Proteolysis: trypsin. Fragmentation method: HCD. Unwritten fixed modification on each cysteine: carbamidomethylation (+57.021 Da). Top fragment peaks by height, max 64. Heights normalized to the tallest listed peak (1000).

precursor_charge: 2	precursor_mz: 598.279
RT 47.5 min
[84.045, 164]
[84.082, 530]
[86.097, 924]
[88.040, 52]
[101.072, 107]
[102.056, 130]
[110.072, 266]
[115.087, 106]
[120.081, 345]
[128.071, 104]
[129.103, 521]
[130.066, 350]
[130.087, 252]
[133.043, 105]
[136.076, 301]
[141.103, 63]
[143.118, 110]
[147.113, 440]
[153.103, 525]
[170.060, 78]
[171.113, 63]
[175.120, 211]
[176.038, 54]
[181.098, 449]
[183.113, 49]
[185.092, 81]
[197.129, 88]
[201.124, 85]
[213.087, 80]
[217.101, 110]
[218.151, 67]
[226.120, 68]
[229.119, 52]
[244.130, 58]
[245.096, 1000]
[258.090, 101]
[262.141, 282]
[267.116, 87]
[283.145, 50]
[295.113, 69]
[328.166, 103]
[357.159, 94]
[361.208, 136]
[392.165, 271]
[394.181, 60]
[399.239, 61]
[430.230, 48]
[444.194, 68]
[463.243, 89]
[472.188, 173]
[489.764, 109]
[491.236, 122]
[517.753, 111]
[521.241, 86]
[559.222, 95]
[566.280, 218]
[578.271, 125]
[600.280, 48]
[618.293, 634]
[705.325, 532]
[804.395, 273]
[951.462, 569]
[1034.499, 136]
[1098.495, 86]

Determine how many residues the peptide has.
The peptide has 10 residues.

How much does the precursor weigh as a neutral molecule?
The expression (m/z − 1.00728) × 2 evaluates to 1194.543 Da.

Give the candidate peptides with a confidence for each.
PM[+15.9949]FVSPCVDK (99%)

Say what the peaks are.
[(245.096, "b2"), (618.293, "y5"), (951.462, "y8"), (705.325, "y6"), (84.082, "Imm-K-17"), (129.103, "y1-18"), (181.098, "b2-64"), (147.113, "y1"), (120.081, "Imm-F"), (262.141, "y2"), (804.395, "y7"), (392.165, "b3"), (130.087, "y1-17"), (566.280, "precursor-64(2+)"), (472.188, "internal PCVD"), (1034.499, "y9-64"), (361.208, "y3"), (578.271, "b5"), (491.236, "b4"), (217.101, "a2"), (133.043, "Imm-C(cam)"), (328.166, "b3-64"), (258.090, "internal PC"), (357.159, "internal PCV"), (267.116, "internal M[+15.9949]F-28"), (1098.495, "y9"), (521.241, "y4"), (185.092, "internal SP"), (295.113, "internal M[+15.9949]F"), (444.194, "internal VSPC"), (394.181, "internal M[+15.9949]FV"), (244.130, "y2-18"), (88.040, "Imm-D"), (600.280, "y5-18")]

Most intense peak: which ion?
At m/z 245.096: b2, corresponding to the first 2 residues (PM), charge 1+.